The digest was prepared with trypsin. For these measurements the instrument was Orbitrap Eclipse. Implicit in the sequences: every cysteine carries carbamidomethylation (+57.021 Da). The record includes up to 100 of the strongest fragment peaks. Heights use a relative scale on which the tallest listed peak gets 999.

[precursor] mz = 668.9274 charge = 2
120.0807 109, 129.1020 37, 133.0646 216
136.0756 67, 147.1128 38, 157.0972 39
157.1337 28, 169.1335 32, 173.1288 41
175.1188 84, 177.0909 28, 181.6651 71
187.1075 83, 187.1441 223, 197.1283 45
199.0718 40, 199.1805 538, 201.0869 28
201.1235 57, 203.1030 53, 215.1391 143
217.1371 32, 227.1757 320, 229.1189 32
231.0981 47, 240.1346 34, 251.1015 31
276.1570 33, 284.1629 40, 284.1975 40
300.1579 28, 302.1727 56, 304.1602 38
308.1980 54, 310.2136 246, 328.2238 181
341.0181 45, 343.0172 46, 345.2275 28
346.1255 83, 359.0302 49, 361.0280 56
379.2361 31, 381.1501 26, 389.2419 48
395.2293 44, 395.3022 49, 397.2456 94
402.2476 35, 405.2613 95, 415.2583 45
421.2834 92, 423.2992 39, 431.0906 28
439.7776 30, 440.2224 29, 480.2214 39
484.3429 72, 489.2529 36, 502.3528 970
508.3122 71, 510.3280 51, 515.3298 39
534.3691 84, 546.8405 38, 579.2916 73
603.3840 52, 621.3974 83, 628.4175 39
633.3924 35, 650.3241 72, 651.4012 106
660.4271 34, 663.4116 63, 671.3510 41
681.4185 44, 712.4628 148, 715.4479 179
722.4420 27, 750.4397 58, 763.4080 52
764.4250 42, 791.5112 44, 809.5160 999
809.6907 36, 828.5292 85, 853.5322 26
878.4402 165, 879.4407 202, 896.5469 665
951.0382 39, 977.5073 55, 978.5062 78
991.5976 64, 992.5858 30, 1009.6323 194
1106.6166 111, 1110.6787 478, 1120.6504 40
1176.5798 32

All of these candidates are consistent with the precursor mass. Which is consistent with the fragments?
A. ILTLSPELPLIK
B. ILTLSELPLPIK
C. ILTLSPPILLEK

C
The matched b and y ions number 9 for A, 8 for B and 12 for C.

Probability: 0.99
Assigned peaks:
129.1020 y1-H2O
147.1128 y1
173.1288 internal-LS-CO
187.1441 internal-LT-CO
197.1283 internal-LT-H2O
199.1805 a2
201.1235 internal-LS
215.1391 internal-LT
227.1757 b2
276.1570 y2
284.1629 internal-TLS-H2O
302.1727 internal-TLS
308.1980 internal-PPI
310.2136 b3-H2O
328.2238 b3
389.2419 y3
395.2293 internal-LSPP
405.2613 y7(2+)
415.2583 internal-LTLS
421.2834 internal-PPIL
423.2992 b4-H2O
510.3280 b5-H2O
534.3691 internal-PPILL
546.8405 y10-H2O(2+)
603.3840 y11-H2O(2+)
663.4116 internal-PPILLE
712.4628 y6
722.4420 b7
791.5112 y7-H2O
809.5160 y7
896.5469 y8
1009.6323 y9
1110.6787 y10